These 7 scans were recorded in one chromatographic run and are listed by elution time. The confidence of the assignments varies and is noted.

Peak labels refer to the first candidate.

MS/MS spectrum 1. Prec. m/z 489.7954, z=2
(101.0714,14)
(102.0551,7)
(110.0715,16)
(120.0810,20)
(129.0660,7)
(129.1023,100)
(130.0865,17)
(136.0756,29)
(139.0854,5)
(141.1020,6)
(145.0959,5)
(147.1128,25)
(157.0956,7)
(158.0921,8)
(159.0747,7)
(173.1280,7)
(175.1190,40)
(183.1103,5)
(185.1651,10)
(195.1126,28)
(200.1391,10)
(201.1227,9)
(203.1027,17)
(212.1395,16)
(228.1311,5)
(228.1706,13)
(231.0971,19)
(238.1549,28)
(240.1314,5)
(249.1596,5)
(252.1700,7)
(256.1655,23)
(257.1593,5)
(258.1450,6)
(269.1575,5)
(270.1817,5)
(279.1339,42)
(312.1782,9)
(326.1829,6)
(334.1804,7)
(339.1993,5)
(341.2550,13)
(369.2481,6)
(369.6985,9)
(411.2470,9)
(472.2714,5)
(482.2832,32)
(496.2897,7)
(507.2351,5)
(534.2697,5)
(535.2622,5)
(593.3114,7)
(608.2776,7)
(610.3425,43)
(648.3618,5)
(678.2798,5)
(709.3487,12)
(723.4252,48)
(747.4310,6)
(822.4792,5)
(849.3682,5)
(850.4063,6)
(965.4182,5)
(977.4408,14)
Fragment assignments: y1 = 175.1190, y2 = 312.1782, y3 = 411.2470, y4 = 482.2832, y5 = 610.3425, y6 = 723.4252, b1 = 157.0956, b2 = 256.1655, b3 = 369.2481, b4²⁺ = 249.1596, y1-NH3 = 158.0921, y5-NH3 = 593.3114, b2-H2O = 238.1549, a1 = 129.1023, a2 = 228.1706, a3 = 341.2550, imm Q = 101.0714, imm H = 110.0715
Candidates:
#1 [+27.9949]-KVLQAVHR: 0.70
#2 K[+27.9949]VLQAVHR: 0.05
#3 none of these: 0.25
Positional isomers that this scan does not fully resolve.

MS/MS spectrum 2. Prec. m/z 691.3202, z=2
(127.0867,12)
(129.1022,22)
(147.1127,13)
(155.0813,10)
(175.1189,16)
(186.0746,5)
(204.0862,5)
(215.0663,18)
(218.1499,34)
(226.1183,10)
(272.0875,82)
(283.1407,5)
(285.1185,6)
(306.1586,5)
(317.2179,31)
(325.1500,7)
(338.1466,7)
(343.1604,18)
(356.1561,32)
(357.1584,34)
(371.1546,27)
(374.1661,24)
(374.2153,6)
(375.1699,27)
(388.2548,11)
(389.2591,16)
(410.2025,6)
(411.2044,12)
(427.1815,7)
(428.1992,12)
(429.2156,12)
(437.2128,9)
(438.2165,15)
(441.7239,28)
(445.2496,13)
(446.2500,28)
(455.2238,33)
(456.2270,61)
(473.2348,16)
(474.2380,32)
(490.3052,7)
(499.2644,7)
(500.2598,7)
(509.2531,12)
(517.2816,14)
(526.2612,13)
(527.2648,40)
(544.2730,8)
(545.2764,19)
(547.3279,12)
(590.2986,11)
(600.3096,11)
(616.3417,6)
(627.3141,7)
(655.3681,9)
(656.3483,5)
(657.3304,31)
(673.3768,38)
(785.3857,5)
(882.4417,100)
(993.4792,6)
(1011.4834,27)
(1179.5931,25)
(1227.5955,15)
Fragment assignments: y1 = 175.1189, y3 = 374.2153, y5 = 600.3096, y6 = 657.3304, y7 = 785.3857, y8 = 882.4417, y8²⁺ = 441.7239, y9 = 1011.4834, b2 = 215.0663, b3 = 272.0875, b4 = 371.1546, y9-H2O = 993.4792, a4 = 343.1604, internal PQG = 283.1407
Candidates:
#1 [+27.9949]-GEGVEPQGPEAQR: 0.85
#2 none of these: 0.15

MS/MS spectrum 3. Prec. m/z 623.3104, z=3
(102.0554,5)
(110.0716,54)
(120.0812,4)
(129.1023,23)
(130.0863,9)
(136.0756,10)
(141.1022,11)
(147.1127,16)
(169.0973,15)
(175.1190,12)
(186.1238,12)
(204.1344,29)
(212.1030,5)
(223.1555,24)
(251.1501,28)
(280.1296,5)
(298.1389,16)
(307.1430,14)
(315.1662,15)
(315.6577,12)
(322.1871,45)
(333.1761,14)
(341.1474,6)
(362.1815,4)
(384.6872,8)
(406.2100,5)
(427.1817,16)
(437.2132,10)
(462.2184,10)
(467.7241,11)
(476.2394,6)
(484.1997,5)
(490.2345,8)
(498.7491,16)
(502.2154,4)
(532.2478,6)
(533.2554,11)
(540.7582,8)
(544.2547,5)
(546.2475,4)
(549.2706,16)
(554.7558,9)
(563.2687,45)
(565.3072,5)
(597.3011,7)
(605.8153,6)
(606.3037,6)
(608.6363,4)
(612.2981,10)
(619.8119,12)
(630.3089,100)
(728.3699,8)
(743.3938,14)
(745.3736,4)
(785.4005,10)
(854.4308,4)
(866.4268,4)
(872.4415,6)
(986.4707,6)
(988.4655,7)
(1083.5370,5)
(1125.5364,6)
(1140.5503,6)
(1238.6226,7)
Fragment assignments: y1 = 147.1127, y2 = 204.1344, y3 = 333.1761, y4 = 462.2184, y5 = 533.2554, y6 = 630.3089, y6²⁺ = 315.6577, y7 = 743.3938, y8 = 872.4415, y9 = 986.4707, y10 = 1083.5370, y11 = 1140.5503, b2 = 251.1501, b4 = 565.3072, b5 = 728.3699, b6 = 785.4005, b8²⁺ = 498.7491, b9 = 1125.5364, b9²⁺ = 563.2687, b10 = 1238.6226, b10²⁺ = 619.8119, y1-H2O = 129.1023, y1-NH3 = 130.0863, y2-H2O = 186.1238, y3-H2O = 315.1662, y6-H2O = 612.2981, y6-NH3²⁺ = 307.1430, y8-H2O = 854.4308, b3-H2O = 362.1815, b6-NH3²⁺ = 384.6872, b8-NH3²⁺ = 490.2345, b9-NH3²⁺ = 554.7558, a2 = 223.1555, internal PA-CO = 141.1022, internal PA = 169.0973, internal PN = 212.1030, internal PAE-H2O = 280.1296, internal PAE = 298.1389, internal PNE = 341.1474, internal K[+57.0215]YG = 406.2100, internal PAEE = 427.1817, internal PAEEG = 484.1997, imm E = 102.0554, imm H = 110.0716, imm Y = 136.0756
Candidates:
#1 HLEK[+57.0215]YGPNELPAEEGK: 0.50
#2 HLE[+57.0215]KYGPNELPAEEGK: 0.25
#3 none of these: 0.25
Positional isomers that this scan does not fully resolve.

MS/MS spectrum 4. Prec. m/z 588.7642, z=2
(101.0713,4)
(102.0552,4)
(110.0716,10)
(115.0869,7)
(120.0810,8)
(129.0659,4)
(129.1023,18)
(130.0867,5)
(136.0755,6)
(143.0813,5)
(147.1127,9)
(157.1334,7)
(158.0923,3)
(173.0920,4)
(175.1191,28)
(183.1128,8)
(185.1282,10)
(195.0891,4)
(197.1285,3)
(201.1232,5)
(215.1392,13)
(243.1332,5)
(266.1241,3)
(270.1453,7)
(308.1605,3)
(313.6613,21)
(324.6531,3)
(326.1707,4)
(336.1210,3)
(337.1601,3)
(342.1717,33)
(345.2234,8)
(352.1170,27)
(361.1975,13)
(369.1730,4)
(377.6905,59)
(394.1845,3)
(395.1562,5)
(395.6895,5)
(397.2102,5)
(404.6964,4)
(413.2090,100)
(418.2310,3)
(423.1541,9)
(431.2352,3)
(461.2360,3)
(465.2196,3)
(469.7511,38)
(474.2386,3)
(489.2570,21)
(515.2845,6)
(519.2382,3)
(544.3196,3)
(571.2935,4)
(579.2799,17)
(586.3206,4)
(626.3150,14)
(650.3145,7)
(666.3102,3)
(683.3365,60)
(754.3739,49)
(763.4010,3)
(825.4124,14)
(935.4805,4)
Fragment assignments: y1 = 175.1191, y2 = 361.1975, y3 = 489.2570, y4 = 626.3150, y5 = 683.3365, y5²⁺ = 342.1717, y6 = 754.3739, y6²⁺ = 377.6905, y7 = 825.4124, y7²⁺ = 413.2090, y8²⁺ = 469.7511, b3 = 352.1170, b4 = 423.1541, y1-NH3 = 158.0923, y5-NH3 = 666.3102, y6-NH3²⁺ = 369.1730, y7-NH3²⁺ = 404.6964, y8-NH3²⁺ = 461.2360, a4 = 395.1562, internal AA-CO = 115.0869, internal AG = 129.0659, internal AA = 143.0813, internal LA-CO = 157.1334, internal LA = 185.1282, internal GH = 195.0891, internal HQ = 266.1241, internal C[+47.9847]LA = 336.1210, internal AAGH = 337.1601, internal AGHQ = 394.1845, imm Q = 101.0713, imm H = 110.0716
Candidates:
#1 SC[+47.9847]LAAGHQWR: 0.90

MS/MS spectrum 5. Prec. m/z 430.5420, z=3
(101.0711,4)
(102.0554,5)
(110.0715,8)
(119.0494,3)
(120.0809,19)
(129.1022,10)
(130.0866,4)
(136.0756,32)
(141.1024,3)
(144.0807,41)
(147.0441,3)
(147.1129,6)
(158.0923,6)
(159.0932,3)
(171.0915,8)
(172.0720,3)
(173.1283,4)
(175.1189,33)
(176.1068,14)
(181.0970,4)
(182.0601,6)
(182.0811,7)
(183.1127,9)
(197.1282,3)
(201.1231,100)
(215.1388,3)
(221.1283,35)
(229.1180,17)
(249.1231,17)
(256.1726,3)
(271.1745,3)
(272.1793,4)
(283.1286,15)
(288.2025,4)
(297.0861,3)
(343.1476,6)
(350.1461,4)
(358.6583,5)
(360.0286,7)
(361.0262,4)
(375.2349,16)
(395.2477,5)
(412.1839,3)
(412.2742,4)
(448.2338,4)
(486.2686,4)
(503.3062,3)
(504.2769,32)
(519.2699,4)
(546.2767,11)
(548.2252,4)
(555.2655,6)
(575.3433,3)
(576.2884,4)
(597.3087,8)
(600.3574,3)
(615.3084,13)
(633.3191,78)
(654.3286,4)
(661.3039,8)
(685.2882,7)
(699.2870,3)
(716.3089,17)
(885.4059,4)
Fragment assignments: y4 = 548.2252, y5 = 685.2882, y5²⁺ = 343.1476, y7 = 885.4059, y9-NH3²⁺ = 555.2655, imm Q = 101.0711, imm E = 102.0554, imm H = 110.0715, imm Y = 136.0756
Candidates:
#1 YQLSIHERED: 0.25
#2 none of these: 0.75

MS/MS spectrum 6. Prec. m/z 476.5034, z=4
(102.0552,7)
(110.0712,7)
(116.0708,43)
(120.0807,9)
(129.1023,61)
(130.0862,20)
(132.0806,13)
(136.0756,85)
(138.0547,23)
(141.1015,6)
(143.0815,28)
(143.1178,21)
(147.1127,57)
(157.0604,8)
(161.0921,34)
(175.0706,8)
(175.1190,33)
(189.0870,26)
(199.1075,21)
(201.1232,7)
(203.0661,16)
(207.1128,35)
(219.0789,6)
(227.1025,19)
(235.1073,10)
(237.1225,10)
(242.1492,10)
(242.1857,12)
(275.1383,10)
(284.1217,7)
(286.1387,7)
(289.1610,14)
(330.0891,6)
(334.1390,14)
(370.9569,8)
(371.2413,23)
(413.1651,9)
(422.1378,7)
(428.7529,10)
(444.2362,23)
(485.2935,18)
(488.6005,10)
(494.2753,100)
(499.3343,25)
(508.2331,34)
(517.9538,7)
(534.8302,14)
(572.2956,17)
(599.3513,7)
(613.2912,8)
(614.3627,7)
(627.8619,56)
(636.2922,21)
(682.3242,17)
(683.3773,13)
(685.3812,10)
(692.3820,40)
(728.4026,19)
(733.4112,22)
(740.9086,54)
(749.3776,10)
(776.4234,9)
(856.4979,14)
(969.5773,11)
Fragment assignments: y1 = 175.1190, y3 = 371.2413, y4 = 499.3343, y5 = 614.3627, y6 = 728.4026, y7 = 856.4979, y7²⁺ = 428.7529, y8 = 969.5773, y8²⁺ = 485.2935, y9²⁺ = 534.8302, y10²⁺ = 599.3513, y11²⁺ = 627.8619, y12²⁺ = 692.3820, y13²⁺ = 740.9086, y13³⁺ = 494.2753, y14²⁺ = 776.4234, y14³⁺ = 517.9538, b2 = 189.0870, y12-H2O²⁺ = 683.3773, b3-H2O = 334.1390, a2 = 161.0921, internal PE-CO = 199.1075, internal YA-CO = 207.1128, internal PE = 227.1025, internal YA = 235.1073, internal LK = 242.1857, internal PEG = 284.1217, internal GEV = 286.1387, internal PEGE = 413.1651, imm E = 102.0552, imm Y = 136.0756
Candidates:
#1 STYAPEGEVLKNDKPVR: 0.99

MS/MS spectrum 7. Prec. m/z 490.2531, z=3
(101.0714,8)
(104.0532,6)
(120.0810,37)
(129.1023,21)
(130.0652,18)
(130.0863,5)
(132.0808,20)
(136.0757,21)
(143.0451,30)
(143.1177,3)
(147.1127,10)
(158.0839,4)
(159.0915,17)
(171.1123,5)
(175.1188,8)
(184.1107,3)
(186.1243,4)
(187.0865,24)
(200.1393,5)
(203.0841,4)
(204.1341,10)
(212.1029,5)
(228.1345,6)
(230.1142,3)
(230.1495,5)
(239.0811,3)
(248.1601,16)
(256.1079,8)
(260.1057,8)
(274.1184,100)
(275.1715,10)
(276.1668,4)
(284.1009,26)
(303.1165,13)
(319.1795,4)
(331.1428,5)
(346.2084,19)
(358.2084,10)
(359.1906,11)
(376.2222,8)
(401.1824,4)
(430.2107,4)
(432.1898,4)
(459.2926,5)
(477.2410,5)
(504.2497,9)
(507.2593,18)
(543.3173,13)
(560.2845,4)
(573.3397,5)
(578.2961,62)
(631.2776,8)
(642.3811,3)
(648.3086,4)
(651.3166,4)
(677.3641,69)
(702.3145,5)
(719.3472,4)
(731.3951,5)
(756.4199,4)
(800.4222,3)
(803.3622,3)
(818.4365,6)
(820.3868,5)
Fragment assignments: y1 = 147.1127, y2 = 204.1341, y3 = 275.1715, y4 = 346.2084, y5 = 459.2926, y5²⁺ = 230.1495, y6 = 573.3397, y9 = 818.4365, b4 = 504.2497, b5 = 651.3166, y1-H2O = 129.1023, y1-NH3 = 130.0863, y2-H2O = 186.1243, y9-H2O = 800.4222, imm M = 104.0532, imm F = 120.0810
Candidates:
#1 KN[+0.9840]M[+15.9949]LFSGTNIAAGK: 0.95

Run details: organism=Mus musculus. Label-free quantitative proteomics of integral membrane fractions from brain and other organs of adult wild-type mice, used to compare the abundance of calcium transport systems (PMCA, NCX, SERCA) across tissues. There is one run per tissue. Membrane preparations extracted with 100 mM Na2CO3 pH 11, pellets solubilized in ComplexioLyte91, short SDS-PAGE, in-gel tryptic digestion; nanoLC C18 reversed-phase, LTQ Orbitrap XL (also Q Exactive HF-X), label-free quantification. Experimental condition: genotype: wild type; material: skeletal muscle; extract: integral membrane fraction (carbonate-extracted); time: adult. Digestion protease: trypsin.